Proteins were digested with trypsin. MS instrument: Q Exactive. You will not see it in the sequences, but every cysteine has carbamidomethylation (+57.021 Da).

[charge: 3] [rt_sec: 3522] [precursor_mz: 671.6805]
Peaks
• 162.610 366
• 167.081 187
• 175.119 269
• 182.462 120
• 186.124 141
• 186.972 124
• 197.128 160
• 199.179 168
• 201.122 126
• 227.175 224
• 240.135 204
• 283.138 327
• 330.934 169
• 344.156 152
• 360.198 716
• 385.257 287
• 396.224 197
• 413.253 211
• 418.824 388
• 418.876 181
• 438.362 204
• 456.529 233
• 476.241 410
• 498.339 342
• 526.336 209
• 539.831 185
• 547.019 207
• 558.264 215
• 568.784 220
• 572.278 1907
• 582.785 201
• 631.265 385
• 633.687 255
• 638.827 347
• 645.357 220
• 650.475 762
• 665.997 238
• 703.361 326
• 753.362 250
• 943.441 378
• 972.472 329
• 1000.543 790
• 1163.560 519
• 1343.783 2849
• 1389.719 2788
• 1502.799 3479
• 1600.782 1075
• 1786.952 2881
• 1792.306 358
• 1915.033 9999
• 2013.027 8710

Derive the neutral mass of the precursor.
2012.020 Da, where the mass equals 3 times (m/z − 1.00728).

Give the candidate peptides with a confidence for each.
KGNIILLPDRGPS[Phospho]PDNAR (0.99)

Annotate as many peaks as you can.
y1 (175.119) | b2 (186.124) | internal-II-CO (199.179) | internal-II (227.175) | b3-NH3 (283.138) | y3 (360.198) | a4 (385.257) | b4-NH3 (396.224) | b4 (413.253) | y9-H3PO4++ (476.241) | a5 (498.339) | b5 (526.336) | y5 (572.278) | y11++ (631.265) | y12-H3PO4++ (638.827) | parent-NH3+++ (665.997) | y11-H3PO4 (1163.560) | b13-H3PO4 (1343.783) | y13-H3PO4 (1389.719) | y14-H3PO4 (1502.799) | y14 (1600.782) | y17-H3PO4 (1786.952) | parent (2013.027)

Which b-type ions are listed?
b2, b4 and b5.

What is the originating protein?
Phospholipid phosphatase-related protein type 4 (plppr4a, A0A6P6JSK4, Carassius auratus), residues 737 to 754; the same sequence is also encoded elsewhere (other genes: 1).

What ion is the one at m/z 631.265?
The peak at m/z 631.265 is y11++: the last 11 residues (PDRGPSPDNAR), charge 2+.